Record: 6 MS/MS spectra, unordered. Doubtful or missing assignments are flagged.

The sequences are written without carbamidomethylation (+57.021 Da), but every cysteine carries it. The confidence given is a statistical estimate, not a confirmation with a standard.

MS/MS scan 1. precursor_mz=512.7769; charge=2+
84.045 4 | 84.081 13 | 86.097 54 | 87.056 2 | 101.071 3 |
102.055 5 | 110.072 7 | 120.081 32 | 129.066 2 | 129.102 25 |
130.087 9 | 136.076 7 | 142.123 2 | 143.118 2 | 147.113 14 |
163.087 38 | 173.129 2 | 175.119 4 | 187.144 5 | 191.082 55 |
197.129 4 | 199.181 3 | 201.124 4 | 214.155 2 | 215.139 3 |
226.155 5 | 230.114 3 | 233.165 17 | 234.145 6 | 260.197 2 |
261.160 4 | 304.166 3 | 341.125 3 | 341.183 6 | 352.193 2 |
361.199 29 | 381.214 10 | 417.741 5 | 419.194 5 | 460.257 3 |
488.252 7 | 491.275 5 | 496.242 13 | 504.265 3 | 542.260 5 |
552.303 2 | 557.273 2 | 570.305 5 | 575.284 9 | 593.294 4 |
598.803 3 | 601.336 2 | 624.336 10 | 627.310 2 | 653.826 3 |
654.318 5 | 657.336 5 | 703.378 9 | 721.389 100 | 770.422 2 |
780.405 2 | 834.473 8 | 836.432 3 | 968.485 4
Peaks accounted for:
* 147.113 = y(1)
* 234.145 = y(2)
* 381.214 = y(3)
* 496.242 = y(4)
* 624.336 = y(5)
* 721.389 = y(6)
* 361.199 = y(6)²⁺
* 834.473 = y(7)
* 417.741 = y(7)²⁺
* 129.102 = y(1)-H2O
* 130.087 = y(1)-NH3
* 703.378 = y(6)-H2O
* 352.193 = y(6)-H2O²⁺
* 226.155 = PK internal
* 341.183 = PKD internal
* 488.252 = PKDF internal
* 575.284 = PKDFS internal
* 84.081 = K-NH3 immonium
* 86.097 = L/I immonium
* 120.081 = F immonium
Proposed peptide: (+42.01)-FLPKDFSK as its M+1 isotope, 0.90
Residues whose order the peaks leave open: none

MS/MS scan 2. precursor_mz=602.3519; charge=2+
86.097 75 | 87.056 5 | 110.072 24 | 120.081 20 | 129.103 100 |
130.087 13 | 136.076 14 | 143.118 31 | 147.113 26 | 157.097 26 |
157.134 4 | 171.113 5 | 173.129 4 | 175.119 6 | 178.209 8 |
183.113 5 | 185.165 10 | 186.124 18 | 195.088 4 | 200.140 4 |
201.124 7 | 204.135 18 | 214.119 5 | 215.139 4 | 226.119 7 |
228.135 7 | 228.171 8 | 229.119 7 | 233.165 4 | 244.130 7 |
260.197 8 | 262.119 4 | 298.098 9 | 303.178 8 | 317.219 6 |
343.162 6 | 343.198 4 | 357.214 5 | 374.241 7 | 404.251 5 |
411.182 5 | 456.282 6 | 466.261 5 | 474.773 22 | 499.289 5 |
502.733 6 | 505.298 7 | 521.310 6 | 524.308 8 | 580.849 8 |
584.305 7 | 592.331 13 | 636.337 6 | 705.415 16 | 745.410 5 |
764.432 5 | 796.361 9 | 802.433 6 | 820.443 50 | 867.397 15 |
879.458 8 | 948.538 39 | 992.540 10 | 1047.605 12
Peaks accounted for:
* 147.113 = y(1)
* 204.135 = y(2)
* 317.219 = y(3)
* 404.251 = y(4)
* 505.298 = y(5)
* 592.331 = y(6)
* 705.415 = y(7)
* 820.443 = y(8)
* 948.538 = y(9)
* 474.773 = y(9)²⁺
* 1047.605 = y(10)
* 524.308 = y(10)²⁺
* 129.103 = y(1)-H2O
* 130.087 = y(1)-NH3
* 186.124 = y(2)-H2O
* 802.433 = y(8)-H2O
* 466.261 = y(9)-NH3²⁺
* 343.198 = VKD internal
* 357.214 = KDL internal
* 456.282 = VKDL internal
* 86.097 = L/I immonium
Proposed peptide: (+42.01)-IVKDLSTSLGK as its M+1 isotope, 0.90
Residues whose order the peaks leave open: none

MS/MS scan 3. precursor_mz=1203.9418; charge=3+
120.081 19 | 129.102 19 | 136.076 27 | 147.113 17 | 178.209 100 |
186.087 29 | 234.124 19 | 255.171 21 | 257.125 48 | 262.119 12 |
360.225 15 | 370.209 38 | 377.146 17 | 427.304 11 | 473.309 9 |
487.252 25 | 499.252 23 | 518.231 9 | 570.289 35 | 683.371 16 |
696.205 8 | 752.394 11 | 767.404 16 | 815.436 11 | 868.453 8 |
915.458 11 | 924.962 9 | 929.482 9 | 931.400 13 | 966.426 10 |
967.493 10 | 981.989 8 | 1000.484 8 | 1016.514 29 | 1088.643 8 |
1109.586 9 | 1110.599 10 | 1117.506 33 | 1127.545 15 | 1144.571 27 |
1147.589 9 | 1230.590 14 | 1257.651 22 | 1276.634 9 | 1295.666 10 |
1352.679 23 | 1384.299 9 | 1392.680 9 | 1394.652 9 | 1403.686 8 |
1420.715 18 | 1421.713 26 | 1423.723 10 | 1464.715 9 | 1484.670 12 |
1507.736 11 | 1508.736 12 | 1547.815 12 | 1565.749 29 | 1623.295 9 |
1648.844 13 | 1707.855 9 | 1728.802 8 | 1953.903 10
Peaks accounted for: no ion series assigned
Proposed peptide: not identified

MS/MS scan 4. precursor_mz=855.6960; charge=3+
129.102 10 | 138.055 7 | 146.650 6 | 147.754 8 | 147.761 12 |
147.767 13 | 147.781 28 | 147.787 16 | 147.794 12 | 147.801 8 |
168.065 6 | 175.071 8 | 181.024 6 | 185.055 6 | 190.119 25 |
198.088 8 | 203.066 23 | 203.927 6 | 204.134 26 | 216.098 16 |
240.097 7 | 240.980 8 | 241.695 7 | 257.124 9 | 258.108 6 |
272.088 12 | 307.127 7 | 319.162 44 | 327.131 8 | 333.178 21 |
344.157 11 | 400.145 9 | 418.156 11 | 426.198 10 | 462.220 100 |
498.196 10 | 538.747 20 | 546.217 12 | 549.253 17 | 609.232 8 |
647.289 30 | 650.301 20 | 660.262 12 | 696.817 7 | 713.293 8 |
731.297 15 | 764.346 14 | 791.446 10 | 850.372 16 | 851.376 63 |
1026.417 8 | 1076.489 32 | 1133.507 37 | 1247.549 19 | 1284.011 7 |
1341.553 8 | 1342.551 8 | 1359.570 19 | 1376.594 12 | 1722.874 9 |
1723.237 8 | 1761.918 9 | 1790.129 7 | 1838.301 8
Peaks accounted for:
* 204.134 = y(2)
* 333.178 = y(3)
* 462.220 = y(4)
* 549.253 = y(5)
* 650.301 = y(6)
* 764.346 = y(7)
* 851.376 = y(8)
* 1076.489 = y(10)
* 538.747 = y(10)²⁺
* 1133.507 = y(11)
* 1247.549 = y(12)
* 1376.594 = y(13)
* 203.066 = b(2)
* 418.156 = b(4)
* 546.217 = b(5)
* 660.262 = b(6)
* 731.297 = b(7)
* 129.102 = y(1)-H2O
* 1359.570 = y(13)-NH3
* 185.055 = b(2)-H2O
* 272.088 = b(3)-H2O
* 400.145 = b(4)-H2O
* 713.293 = b(7)-H2O
* 175.071 = a(2)
* 198.088 = SQ-H2O internal
* 216.098 = SQ internal
* 240.097 = QE-H2O internal
* 257.124 = QQ internal
* 258.108 = QE internal
* 344.157 = SQQ internal
Proposed peptide: DSSQQNANSQQENGPQSNTSEEGK as its M+1 isotope, 0.85; or another sequence or form, 0.15
Residues whose order the peaks leave open: D1-S2, S3-Q4, N8-Q11, P15-Q16, G23-K24

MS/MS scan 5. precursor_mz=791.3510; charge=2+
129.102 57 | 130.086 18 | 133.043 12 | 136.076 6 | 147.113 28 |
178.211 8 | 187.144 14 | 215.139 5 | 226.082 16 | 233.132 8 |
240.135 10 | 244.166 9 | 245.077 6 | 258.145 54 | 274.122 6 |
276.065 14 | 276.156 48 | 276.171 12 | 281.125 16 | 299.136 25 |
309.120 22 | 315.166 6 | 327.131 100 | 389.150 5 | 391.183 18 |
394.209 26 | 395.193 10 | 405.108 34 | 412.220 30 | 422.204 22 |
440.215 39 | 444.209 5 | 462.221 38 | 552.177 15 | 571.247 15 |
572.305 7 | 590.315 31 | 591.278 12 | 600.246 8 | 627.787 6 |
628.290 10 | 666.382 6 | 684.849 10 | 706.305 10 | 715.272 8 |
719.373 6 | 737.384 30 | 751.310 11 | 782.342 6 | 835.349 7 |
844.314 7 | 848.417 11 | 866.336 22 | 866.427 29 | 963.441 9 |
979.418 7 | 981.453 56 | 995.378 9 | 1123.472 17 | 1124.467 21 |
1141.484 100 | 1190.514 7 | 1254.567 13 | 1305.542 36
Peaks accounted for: no ion series assigned
Proposed peptide: no confident match

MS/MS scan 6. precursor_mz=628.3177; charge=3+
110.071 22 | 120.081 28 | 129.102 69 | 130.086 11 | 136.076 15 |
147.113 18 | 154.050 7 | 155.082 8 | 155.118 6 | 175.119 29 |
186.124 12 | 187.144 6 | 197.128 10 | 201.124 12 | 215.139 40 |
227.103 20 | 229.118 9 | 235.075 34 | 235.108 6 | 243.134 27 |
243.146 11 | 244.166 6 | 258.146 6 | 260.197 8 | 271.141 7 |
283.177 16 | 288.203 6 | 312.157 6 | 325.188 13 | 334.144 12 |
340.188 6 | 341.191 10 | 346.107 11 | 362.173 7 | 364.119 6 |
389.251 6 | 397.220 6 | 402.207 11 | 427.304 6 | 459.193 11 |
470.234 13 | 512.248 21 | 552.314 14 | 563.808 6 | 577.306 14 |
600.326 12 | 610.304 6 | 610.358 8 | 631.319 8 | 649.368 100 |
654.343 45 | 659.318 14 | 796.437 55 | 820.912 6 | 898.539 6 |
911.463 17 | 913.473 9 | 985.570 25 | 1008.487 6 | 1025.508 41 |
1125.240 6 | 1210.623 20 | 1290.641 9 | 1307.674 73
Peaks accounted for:
* 175.119 = y(1)
* 288.203 = y(2)
* 389.251 = y(3)
* 552.314 = y(4)
* 649.368 = y(5)
* 325.188 = y(5)²⁺
* 796.437 = y(6)
* 911.463 = y(7)
* 1025.508 = y(8)
* 577.306 = y(9)²⁺
* 1210.623 = y(10)
* 1307.674 = y(11)
* 654.343 = y(11)²⁺
* 820.912 = y(14)²⁺
* 243.134 = b(2)
* 186.124 = y(3)-H2O²⁺
* 1008.487 = y(8)-NH3
* 1290.641 = y(11)-NH3
* 312.157 = b(3)-H2O
* 459.193 = b(4)-H2O
* 215.139 = a(2)
* 155.082 = PG internal
* 197.128 = VP internal
* 235.075 = SM(+15.99) internal
* 243.146 = KN internal
* 283.177 = PGK internal
* 334.144 = SM(+15.99)V internal
* 346.107 = ESM(+15.99)-H2O internal
* 362.173 = PYT internal
* 364.119 = ESM(+15.99) internal
* 397.220 = PGKN internal
* 512.248 = PGKND internal
* 659.318 = PGKNDF internal
* 120.081 = F immonium
* 136.076 = Y immonium
Proposed peptide: LESM(+15.99)VPGKNDFPYTIR, 0.99
Residues whose order the peaks leave open: L1-E2, S3-V5

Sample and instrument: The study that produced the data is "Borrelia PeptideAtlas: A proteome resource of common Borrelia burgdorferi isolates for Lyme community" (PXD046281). The sample was sourced from Borreliella burgdorferi.